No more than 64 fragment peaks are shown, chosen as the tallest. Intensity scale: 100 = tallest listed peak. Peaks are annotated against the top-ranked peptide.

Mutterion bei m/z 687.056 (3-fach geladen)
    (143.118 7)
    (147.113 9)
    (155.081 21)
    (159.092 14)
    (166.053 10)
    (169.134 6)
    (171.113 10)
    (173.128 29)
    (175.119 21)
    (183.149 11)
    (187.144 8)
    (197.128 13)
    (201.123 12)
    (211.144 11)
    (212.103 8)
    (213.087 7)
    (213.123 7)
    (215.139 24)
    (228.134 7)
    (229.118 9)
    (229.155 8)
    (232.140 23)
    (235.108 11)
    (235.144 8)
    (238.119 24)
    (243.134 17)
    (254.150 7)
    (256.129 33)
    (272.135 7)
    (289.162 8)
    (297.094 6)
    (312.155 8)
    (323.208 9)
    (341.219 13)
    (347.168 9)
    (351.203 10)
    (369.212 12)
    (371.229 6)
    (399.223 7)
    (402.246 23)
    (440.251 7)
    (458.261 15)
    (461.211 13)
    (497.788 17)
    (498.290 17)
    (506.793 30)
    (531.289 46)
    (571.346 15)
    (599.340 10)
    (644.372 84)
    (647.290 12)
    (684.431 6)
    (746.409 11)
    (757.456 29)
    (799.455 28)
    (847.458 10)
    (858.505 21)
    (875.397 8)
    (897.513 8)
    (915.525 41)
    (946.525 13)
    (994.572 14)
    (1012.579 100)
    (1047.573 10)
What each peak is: 175.12 is y1; 289.16 is y2; 402.25 is y3; 531.29 is y4; 644.37 is y5; 757.46 is y6; 858.51 is y7; 915.53 is y8; 1012.58 is y9; 506.79 is y9++; 201.12 is b2; 458.26 is b4; 571.35 is b5; 684.43 is b6; 799.46 is b7; 946.53 is b8; 1047.57 is b9; 272.14 is y2-NH3; 897.51 is y8-H2O; 994.57 is y9-H2O; 497.79 is y9-H2O++; 440.25 is b4-H2O; 173.13 is a2; 155.08 is int. PG; 187.14 is int. TI-CO; 197.13 is int. TI-H2O; 215.14 is int. TI; 228.13 is int. LN; 229.12 is int. LD; 238.12 is int. TPG-H2O; 243.13 is int. EI; 256.13 is int. TPG; 369.21 is int. PGTI; 371.23 is int. IKE; 498.29 is y9-H2O++ M+1
Suggested sequence: SIKEILDFTPGTIIELNR [0.99]
Modified residues: none
Calculated mass: 2058.1361 Da
Matched intensity: 73%
Cleavages seen: 15 of 17
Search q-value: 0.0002
Precursor neutral mass: 2058.146 Da
Order not fixed by the main ion series: S1-I2, K3-E4

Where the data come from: Organism of origin: Roseburia intestinalis L1-82. The study asks how the gut Firmicute Roseburia intestinalis degrades dietary β-mannans. Cultures grown on YCFA with glucose or acetylated galactoglucomannan (AcGGM) as sole carbon source were compared by label-free proteomics of gel-fractionated proteins. Recorded for this sample: strain: L1-82; genome: PRJNA30005; medium: YCFA with 0.5% acetylated galactoglucomannan; time: mid-exponential phase. Peptides were generated by digestion with trypsin. Setup: Q Exactive, HCD.